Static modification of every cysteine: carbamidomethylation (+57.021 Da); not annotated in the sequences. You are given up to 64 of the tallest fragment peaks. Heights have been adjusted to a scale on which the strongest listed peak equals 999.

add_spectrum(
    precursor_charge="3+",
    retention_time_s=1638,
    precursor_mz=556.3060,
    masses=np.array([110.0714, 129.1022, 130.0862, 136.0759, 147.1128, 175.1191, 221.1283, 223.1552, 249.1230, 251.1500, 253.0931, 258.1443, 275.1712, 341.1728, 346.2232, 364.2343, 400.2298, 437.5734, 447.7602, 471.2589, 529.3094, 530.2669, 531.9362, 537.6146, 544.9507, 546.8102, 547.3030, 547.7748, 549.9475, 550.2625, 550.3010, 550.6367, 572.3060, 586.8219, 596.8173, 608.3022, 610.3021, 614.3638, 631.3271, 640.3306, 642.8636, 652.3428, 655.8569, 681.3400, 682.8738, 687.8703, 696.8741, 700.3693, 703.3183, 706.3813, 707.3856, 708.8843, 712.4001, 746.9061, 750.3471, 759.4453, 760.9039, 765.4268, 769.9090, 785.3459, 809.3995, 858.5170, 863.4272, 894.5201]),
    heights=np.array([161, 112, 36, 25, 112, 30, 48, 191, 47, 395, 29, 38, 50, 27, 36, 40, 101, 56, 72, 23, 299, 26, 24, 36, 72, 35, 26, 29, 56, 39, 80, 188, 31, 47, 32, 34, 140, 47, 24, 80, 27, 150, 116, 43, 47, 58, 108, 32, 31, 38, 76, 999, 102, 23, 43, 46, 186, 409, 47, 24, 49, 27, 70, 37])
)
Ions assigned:
y12++: 708.8843
y13++: 765.4268
b2: 251.1500
y9++: 529.3094
a2: 223.1552
precursor-NH3+++: 550.6367
b13++: 760.9039
imm H: 110.0714
y11++: 652.3428
b5: 610.3021
y1-H2O: 129.1022
y1: 147.1128
b12++: 696.8741
b11++: 640.3306
precursor-H2O+++: 550.3010
b12-H2O++: 687.8703
y2: 275.1712
b7: 809.3995
y10++: 586.8219
y5-NH3: 614.3638
y6: 759.4453
b6: 681.3400
b3: 364.2343
y2-NH3: 258.1443
y1-NH3: 130.0862
b3-H2O: 346.2232
b10++: 596.8173
y12-NH3++: 700.3693
b6++: 341.1728
y7: 858.5170
b11-H2O++: 631.3271
Peptide: HLLMDAQVQRSIQK
Match confidence: 99%
Modifications: none; Error: -1.4 ppm; Matched intensity: 74%

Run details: The spectra were recorded with HCD fragmentation. Origin: chemical peptide synthesis.